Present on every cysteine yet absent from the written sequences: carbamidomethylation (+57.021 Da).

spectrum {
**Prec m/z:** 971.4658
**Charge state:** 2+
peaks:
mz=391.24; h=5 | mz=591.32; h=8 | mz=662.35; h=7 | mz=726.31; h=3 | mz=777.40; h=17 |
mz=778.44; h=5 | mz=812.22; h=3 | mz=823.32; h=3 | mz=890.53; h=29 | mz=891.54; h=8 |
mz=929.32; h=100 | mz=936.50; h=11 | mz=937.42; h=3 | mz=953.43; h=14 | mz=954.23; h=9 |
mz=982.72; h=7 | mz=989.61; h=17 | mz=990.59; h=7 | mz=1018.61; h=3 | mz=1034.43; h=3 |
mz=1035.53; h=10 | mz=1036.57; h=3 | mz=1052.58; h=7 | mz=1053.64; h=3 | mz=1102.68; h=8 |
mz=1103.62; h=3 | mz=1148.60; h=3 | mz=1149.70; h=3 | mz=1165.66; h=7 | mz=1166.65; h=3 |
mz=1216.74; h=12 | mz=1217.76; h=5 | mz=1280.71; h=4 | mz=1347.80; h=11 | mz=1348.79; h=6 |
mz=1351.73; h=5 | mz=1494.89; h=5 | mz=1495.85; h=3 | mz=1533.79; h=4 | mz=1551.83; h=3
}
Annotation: 391.24 [y3 +DEK] | 591.32 [y5 +TV] | 662.35 [y6 +A] | 777.40 [y7 +D] | 890.53 [y8 +L] | 989.61 [y9 +V] | 1102.68 [y10 +L] | 1216.74 [y11 +N] | 1347.80 [y12 +M] | 1494.89 [y13 +F] | 812.22 [y14++ +Q] | 726.31 [b6] | 953.43 [b8 +NL] | 1052.58 [b9 +V] | 1165.66 [b10 +L] | 1280.71 [b11 +D] | 1351.73 [b12 +A] | 1551.83 [b14 +TV] | 823.32 [b7-NH3] | 936.50 [b8-NH3] | 1034.43 [b9-H2O] | 1035.53 [b9-NH3] | 1148.60 [b10-NH3] | 1533.79 [b14-H2O] | 778.44 [y7 isotope] | 891.54 [y8 isotope] | 937.42 [b8-NH3 isotope] | 954.23 [b8 isotope] | 990.59 [y9 isotope] | 1036.57 [b9-NH3 isotope] | 1053.64 [b9 isotope] | 1103.62 [y10 isotope] | 1149.70 [b10-NH3 isotope] | 1166.65 [b10 isotope] | 1217.76 [y11 isotope] | 1348.79 [y12 isotope] | 1495.85 [y13 isotope]
Proposed sequence: GFDQFMNLVLDATVDEK (0.99)
Error: -1.0 ppm
Explained intensity: 70%
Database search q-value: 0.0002
Precursor neutral mass: 1940.917 Da

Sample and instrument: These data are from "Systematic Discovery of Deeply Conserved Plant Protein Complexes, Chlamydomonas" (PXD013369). Origin (species): Chlamydomonas reinhardtii. The sample: run type: fraction series; strain: UTEX 2337 (cell wall-less); material: whole cells; extract: nuclear extract (CelLytic PN kit); method: size exclusion fractionation (BioSep-SEC-s4000), Orbitrap Fusion; fraction: 27. The proteins were cleaved with trypsin. Fragment m/z values are accurate only to about 0.5.